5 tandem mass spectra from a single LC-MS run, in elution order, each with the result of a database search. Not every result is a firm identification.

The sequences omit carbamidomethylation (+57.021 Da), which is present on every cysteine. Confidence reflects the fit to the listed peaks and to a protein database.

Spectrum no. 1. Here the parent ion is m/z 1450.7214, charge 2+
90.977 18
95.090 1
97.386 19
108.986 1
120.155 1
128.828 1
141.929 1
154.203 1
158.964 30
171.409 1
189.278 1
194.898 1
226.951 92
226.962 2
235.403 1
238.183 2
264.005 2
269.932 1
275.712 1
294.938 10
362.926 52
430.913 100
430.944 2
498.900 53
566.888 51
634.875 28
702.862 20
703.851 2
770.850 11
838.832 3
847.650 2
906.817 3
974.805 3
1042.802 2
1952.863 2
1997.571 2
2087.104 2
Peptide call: unknown
Neutral mass: 2899.428 Da

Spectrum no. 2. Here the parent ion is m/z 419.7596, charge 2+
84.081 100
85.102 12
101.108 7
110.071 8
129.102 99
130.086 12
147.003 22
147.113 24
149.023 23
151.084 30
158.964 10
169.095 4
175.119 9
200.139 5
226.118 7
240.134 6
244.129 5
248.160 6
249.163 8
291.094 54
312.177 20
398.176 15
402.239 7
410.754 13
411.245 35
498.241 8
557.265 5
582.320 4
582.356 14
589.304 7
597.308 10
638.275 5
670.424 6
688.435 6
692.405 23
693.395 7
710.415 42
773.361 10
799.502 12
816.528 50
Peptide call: unassigned
Neutral mass: 837.505 Da

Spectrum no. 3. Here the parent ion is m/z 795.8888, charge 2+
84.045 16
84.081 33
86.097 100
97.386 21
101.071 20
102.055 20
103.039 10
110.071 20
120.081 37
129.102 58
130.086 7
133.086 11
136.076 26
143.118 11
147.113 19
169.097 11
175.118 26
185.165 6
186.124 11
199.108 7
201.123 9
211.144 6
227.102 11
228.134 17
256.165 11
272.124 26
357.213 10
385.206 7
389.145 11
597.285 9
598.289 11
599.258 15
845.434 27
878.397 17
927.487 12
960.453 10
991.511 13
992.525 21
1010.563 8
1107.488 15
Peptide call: GVDIVM(ox)DPLGGSDTAK
Match probability: 90%
Monoisotopic mass: 1589.7607 Da; Share of listed intensity explained: 46%; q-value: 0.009; Neutral mass: 1589.763 Da; Residues the ladder does not order: G1-D3, P8-A15
Matched peaks: 84.08 -> imm. K-NH3 | 86.10 -> imm. L/I | 129.10 -> a(2) | 130.09 -> y(1)-NH3 | 147.11 -> y(1) | 201.12 -> y(2)-NH3 | 228.13 -> internal-LGG | 272.12 -> b(3) | 357.21 -> a(4) | 385.21 -> b(4) | 845.43 -> y(9) | 960.45 -> y(10) | 1107.49 -> y(11)

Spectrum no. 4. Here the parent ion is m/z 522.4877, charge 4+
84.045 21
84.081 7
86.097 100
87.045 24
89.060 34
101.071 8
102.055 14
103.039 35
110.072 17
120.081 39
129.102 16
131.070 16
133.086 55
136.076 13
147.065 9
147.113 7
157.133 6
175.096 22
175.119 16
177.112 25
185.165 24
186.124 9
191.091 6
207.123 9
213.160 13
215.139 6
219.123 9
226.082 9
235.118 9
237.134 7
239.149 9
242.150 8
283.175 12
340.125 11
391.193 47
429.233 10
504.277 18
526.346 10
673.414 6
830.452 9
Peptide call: no reliable match
Neutral mass: 2085.922 Da

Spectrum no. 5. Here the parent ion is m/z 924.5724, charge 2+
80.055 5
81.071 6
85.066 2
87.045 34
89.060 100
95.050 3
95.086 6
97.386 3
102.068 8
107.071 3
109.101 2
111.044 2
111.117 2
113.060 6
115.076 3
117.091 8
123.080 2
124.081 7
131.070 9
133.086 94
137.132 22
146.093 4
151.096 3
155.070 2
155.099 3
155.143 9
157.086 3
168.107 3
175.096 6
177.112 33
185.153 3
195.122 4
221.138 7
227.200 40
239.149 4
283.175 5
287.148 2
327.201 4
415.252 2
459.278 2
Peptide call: no confident match
Neutral mass: 1847.130 Da

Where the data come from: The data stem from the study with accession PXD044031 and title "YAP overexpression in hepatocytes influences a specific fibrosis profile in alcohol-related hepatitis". The biological source of the sample is Homo sapiens. Recorded for this sample: material: liver tissue; extract: insoluble fraction (RIPA pellet re-extraction). Protease: trypsin. Acquisition details: instrument Q Exactive Plus, fragmentation HCD.